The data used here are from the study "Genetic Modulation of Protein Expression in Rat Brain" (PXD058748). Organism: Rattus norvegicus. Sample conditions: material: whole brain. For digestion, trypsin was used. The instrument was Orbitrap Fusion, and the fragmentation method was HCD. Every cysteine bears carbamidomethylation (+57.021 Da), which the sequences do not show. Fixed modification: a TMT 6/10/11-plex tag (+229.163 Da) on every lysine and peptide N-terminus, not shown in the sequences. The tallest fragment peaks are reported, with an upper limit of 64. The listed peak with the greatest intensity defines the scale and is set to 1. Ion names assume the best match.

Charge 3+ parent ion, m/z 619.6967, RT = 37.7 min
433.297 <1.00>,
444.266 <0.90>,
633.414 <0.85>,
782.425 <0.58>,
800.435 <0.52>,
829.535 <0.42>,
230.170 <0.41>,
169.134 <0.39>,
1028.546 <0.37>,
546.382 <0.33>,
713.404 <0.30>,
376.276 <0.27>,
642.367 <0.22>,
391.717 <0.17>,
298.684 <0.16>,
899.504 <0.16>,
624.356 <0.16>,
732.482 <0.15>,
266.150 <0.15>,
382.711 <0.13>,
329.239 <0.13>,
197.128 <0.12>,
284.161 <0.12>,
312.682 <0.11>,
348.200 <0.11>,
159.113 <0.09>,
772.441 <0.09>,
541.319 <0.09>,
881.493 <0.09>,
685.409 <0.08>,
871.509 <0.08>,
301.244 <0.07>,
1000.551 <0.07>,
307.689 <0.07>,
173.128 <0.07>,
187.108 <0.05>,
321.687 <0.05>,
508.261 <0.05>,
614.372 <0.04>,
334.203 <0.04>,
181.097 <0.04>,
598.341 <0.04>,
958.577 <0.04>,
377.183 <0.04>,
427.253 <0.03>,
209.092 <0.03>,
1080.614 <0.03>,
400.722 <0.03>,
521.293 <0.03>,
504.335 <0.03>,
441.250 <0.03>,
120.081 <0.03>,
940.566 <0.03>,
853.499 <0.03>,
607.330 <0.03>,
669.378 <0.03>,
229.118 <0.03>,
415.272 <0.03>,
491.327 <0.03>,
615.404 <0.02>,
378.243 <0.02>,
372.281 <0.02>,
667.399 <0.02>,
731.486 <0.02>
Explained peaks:
433.297	y2
444.266	b2
633.414	y4
782.425	b6-H2O
800.435	b6
829.535	y6
230.170	intact tag
169.134	internal-PV-CO
1028.546	b8
546.382	y3
713.404	b5
376.276	y1
642.367	b4
899.504	b7
624.356	b4-H2O
732.482	y5
266.150	internal-PVS-H2O
329.239	b1
197.128	internal-PV
284.161	internal-PVS
159.113	internal-SV-CO
772.441	a6
541.319	b3
881.493	b7-H2O
685.409	a5
871.509	a7
301.244	a1
1000.551	a8
187.108	internal-SV
614.372	a4
958.577	y7
940.566	y7-H2O
229.118	internal-VE
415.272	y6++
615.404	y4-H2O
Possible peptides: {"VDPTASVEPVSLGK": 0.99}
Mods: only the fixed ones
Formula: C77[13C]8H143N17[15N]2O26
Precursor mass error: +1.2 ppm
Matched intensity: 85%
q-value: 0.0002
Species: Rattus norvegicus
Observed mass: 1856.068 Da
Order not shown by the fragments: none